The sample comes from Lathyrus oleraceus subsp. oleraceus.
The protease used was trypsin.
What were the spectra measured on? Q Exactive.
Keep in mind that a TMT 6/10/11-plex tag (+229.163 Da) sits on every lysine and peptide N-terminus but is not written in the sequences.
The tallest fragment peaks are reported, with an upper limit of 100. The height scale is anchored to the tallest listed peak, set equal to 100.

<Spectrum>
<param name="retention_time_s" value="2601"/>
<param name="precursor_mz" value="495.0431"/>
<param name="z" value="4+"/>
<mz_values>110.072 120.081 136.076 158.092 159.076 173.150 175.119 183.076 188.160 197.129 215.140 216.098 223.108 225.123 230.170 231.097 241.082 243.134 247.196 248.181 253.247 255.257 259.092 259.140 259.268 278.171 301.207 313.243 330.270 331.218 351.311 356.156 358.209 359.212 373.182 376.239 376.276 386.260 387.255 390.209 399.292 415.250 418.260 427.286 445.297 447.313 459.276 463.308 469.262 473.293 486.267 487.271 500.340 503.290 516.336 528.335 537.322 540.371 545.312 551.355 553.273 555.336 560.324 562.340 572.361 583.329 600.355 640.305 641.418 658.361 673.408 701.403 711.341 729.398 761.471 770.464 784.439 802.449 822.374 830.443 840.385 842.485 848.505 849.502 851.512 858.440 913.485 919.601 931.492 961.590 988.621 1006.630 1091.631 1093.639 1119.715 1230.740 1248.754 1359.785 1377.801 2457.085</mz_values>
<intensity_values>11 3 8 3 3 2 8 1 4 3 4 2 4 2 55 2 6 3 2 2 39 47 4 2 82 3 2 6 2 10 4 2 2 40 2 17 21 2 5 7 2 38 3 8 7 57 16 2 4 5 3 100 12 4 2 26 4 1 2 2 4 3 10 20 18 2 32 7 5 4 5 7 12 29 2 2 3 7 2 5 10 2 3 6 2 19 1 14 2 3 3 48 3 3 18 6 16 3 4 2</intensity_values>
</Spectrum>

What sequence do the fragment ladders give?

The precursor ion at m/z 495.0431 carries charge 4+, so its neutral mass is 1976.143 Da.

With water plus a proton (19.018) as the starting point, the y ladder from the C-terminus reads:
y1 376.276: +357.258 = K(+229.16)
y2 447.313: +71.037 = A
y3 562.340: +115.027 = tentatively D
y4 919.601: +357.261 = K(+229.16)
y5 1006.630: +87.029 = S
y6 1119.715: +113.085 = L/I
y7 1248.754: +129.039 = E
y8 1377.801: +129.047 = E
MH+ minus the last y ion: 599.35 = residues not identified by this step

Start at 1.007 (a proton) and follow the b series from the N-terminus:
b1 359.212: +358.205 = E with the terminal +229.16
b2 487.271: +128.059 = Q
b3 600.355: +113.084 = L/I
b4 729.398: +129.043 = E
b5 858.440: +129.042 = E

Combined: EQLEELSK[115.027]AK. These steps give only the mass of each gap. I and L are not distinguished.

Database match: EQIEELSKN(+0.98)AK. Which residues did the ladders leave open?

The gap of 115.027 is N(+0.98), calculated 115.027.
Calculated mass 1976.140 Da; observed 1976.143 Da.

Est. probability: 99%
Fragment ions:
mz,ion
487.271,b2
447.313,y2
230.170,whole tag
1006.630,y5
359.212,b1
600.355,b3
729.398,b4
376.276,y1
562.340,y3
858.440,b5
1119.715,y6
572.361,a3
459.276,a2
1248.754,y7
919.601,y4
331.218,a1
560.324,internal SKN(+0.98)
427.286,internal SK-H2O
701.403,a4
445.297,internal SK
241.082,internal EE-H2O
1230.740,y7-H2O
830.443,a5
673.408,internal LSKN(+0.98)
473.293,internal KN(+0.98)
469.262,b2-H2O
215.140,internal IE-CO
1377.801,y8
259.092,internal EE
988.621,y5-H2O
1359.785,y8-H2O
243.134,internal IE
583.329,b3-NH3
545.312,y3-NH3
231.097,internal EE-CO
225.123,internal IE-H2O
551.355,y6-H2O++